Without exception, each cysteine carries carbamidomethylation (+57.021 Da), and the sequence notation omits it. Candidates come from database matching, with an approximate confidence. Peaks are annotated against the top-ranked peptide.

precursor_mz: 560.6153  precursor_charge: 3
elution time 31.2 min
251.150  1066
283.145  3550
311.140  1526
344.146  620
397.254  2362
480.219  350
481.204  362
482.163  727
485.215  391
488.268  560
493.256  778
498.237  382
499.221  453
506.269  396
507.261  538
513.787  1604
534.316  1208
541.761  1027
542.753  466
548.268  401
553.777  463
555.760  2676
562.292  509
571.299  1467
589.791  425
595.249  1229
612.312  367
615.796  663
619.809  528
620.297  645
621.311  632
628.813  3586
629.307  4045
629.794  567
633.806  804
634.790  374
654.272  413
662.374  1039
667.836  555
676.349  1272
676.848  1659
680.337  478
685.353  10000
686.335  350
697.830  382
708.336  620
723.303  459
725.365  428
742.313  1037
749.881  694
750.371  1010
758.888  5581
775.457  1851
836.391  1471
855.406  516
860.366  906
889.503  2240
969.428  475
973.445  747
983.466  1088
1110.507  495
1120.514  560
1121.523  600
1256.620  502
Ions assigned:
397.254 y3 +HLK
534.316 y4 +H
662.374 y5 +Q
775.457 y6 +L
889.503 y7 +N
513.787 y8++ +H
571.299 y9++ +D
1256.620 y10 +D
628.813 y10++
685.353 y11++ +I
758.888 y12++ +F
311.140 b2 +YF
654.272 b5 +IDD
562.292 y9-H2O++
619.809 y10-H2O++
620.297 y10-NH3++
676.349 y11-H2O++
676.848 y11-NH3++
749.881 y12-H2O++
750.371 y12-NH3++
283.145 a2
251.150 HL internal
344.146 IDD internal
480.219 DHNL internal
481.204 IDDH internal
482.163 DDHN internal
493.256 HNLQ internal
Best hit: YFIDDHNLQHHLK (prob. 99%)
Modified residues: none | Mass error: +1.5 ppm | Explained intensity: 63% | Backbone bonds with an ion: 10 of 12 | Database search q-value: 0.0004 | Observed mass: 1678.824 Da | Stretches of unproven order: H11-K13

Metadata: Sample: Adineta vaga. Recorded for this sample: material: whole animal soluble protein extract. Protein digestion was performed with trypsin. Instrument = timsTOF Pro.